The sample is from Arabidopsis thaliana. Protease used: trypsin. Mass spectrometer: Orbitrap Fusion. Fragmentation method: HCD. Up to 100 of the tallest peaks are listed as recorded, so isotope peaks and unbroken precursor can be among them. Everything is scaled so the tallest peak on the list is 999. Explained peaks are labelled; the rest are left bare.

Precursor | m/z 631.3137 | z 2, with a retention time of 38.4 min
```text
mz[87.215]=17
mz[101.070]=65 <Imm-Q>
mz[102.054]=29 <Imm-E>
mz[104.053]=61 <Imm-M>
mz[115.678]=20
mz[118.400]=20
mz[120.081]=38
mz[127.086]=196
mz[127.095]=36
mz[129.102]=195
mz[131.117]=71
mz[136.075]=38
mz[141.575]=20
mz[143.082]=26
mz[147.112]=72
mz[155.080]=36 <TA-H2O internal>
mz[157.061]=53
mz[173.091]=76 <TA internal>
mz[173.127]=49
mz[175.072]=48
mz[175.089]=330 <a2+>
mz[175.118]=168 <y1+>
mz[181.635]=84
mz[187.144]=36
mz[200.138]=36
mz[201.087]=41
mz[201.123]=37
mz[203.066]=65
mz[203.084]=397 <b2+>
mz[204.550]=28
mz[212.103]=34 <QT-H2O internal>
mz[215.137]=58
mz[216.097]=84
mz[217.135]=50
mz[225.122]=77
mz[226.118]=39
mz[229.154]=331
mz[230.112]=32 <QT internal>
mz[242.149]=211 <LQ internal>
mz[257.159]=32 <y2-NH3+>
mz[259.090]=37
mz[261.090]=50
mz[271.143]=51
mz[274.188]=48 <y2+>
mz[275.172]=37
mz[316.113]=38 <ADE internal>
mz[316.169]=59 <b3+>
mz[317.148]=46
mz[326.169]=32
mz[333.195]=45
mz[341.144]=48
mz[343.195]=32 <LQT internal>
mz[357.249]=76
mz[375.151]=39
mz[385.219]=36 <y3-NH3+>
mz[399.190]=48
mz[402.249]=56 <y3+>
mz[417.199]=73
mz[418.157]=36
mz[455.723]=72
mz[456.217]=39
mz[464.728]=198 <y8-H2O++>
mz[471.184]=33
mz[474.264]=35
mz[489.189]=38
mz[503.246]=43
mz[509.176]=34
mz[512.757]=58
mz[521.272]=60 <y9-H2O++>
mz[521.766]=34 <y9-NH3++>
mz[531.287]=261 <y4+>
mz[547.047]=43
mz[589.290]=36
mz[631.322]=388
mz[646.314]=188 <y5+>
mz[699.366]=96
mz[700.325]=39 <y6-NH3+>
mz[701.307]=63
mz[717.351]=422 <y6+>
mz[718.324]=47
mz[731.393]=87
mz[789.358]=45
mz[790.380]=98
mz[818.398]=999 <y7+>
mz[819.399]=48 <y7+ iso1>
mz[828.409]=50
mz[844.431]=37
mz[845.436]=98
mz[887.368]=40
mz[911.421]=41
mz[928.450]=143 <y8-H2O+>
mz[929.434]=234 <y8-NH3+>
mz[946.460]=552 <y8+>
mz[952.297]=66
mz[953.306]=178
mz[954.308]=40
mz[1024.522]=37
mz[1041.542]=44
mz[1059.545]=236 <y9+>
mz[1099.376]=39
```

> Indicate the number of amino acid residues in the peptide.
It has 11 residues.

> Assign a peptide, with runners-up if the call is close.
1. AMLQTADEQVR | 99%

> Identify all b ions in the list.
b2 and b3.

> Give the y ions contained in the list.
y1, y2, y3, y4, y5, y6, y7, y8 and y9.

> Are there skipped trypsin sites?
No site was missed.